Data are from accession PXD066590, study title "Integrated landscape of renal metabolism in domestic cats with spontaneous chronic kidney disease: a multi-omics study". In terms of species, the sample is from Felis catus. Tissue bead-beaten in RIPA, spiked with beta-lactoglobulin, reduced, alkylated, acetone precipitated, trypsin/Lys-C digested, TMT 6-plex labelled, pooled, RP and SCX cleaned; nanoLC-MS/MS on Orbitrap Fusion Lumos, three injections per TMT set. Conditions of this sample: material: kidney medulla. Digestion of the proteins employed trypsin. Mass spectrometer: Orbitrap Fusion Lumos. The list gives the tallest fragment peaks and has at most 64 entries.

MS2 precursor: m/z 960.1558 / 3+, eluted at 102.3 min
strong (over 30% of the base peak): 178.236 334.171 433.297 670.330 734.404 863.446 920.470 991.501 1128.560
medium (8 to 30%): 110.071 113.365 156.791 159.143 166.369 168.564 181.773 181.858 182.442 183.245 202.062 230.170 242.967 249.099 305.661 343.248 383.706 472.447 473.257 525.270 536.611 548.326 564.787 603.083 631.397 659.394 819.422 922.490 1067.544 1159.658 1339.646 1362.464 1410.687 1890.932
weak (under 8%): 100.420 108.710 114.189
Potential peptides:
1. (tmt)-TQTVC(cam)TFTNGALVQHQEWDGK(tmt) (very high)
Mods: a TMT 6/10/11-plex tag on the N-terminus, carbamidomethylation on C5 and a TMT 6/10/11-plex tag on K21 | Elemental formula: C120[13C]8H198N32[15N]2O39S | Theoretical neutral mass: 2877.4485 Da | Error: -1.0 ppm | Intensity explained: 47% | Cleavages seen: 12 of 20 | Measured neutral mass: 2877.446 Da | Order not shown by the fragments: T1-V4, T8-G10, L12-Q14, G20-K21
Marked peaks: 110.07 (immonium H) | 230.17 (intact tag) | 433.30 (y2+) | 548.33 (y3+) | 564.79 (y7++) | 631.40 (a4+) | 659.39 (b4+) | 734.40 (y4+) | 819.42 (b5+) | 863.45 (y5+) | 920.47 (b6+) | 991.50 (y6+) | 1067.54 (b7+) | 1128.56 (y7+) | 1339.65 (b10+) | 1410.69 (b11+)